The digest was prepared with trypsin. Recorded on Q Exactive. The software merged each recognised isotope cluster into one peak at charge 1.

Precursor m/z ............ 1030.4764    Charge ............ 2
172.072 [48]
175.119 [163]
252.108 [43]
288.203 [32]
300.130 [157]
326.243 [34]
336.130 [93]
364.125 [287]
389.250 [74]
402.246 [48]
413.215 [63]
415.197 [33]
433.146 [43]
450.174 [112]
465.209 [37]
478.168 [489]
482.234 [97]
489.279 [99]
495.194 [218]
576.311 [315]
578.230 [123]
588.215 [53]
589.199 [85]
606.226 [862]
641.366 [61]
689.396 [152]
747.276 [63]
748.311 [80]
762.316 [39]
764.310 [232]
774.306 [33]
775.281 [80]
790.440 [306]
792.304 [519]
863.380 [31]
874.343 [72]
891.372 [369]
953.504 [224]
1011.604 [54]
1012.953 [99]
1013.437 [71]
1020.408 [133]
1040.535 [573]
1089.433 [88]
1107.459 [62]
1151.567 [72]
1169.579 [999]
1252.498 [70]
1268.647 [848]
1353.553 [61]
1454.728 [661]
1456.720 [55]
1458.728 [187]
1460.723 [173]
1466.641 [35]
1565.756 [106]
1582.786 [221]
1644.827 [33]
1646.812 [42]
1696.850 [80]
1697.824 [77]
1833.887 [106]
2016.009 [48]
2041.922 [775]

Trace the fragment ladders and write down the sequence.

Precursor: m/z 1030.4764; charge: 2+; neutral mass: 2058.938 Da.

In the y series, reading runs from the C-terminus and begins at water plus a proton (19.018):
y1 175.119: +156.101 = R
y2 288.203: +113.084 = L/I
y3 402.246: +114.043 = N
y4 489.279: +87.033 = S
y5 576.311: +87.032 = S
y6 689.396: +113.085 = L/I
y7 790.440: +101.044 = T
y8 953.504: +163.064 = Y
y9 1040.535: +87.031 = S
y10 1169.579: +129.044 = E
y11 1268.647: +99.068 = V
y12 1454.728: +186.081 = W
y13 1582.786: +128.058 = Q
y15 1833.887: +251.101 = possibly H + N
Interval from the last y ion to the full peptide (MH+): 226.06 = a gap that this step does not resolve

The b-ion series, read from the N-terminus, with a start of 1.007 (one proton):
b(n) 364.125: +363.118 = a gap that this step does not resolve
b(n) 478.168: +114.043 = N
b(n) 606.226: +128.058 = Q
b(n) 792.304: +186.078 = W
b(n) 891.372: +99.068 = V
b(n) 1020.408: +129.036 = E
b(n) 1107.459: +87.051 = S

b 364.125 plus y 1833.887 differs from the neutral mass plus two protons by 137.06 = H

These singly charged ions give only part of the sequence: [gap 226.06]HNQWVESYTLSSNLR. L is written for L/I.

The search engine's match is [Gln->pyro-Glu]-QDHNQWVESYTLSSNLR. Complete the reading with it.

- [Gln->pyro-Glu]-QD: calculated 226.059, observed 226.06
Peptide mass: 2058.940 Da (calculated).

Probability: 99%
Fragment assignments: {"175.119": "y1", "252.108": "HN internal", "288.203": "y2", "336.130": "a3", "364.125": "b3", "402.246": "y3", "415.197": "WVE internal", "450.174": "a4", "478.168": "b4", "489.279": "y4", "495.194": "DHNQ internal", "576.311": "y5", "578.230": "a5", "588.215": "b5-H2O", "589.199": "b5-NH3", "606.226": "b5", "689.396": "y6", "764.310": "a6", "775.281": "b6-NH3", "790.440": "y7", "792.304": "b6", "863.380": "a7", "874.343": "b7-NH3", "891.372": "b7", "953.504": "y8", "1020.408": "b8", "1040.535": "y9", "1089.433": "b9-H2O", "1107.459": "b9", "1151.567": "y10-H2O", "1169.579": "y10", "1252.498": "b10-H2O", "1268.647": "y11", "1353.553": "b11-H2O", "1454.728": "y12", "1466.641": "b12-H2O", "1565.756": "y13-NH3", "1582.786": "y13", "1833.887": "y15"}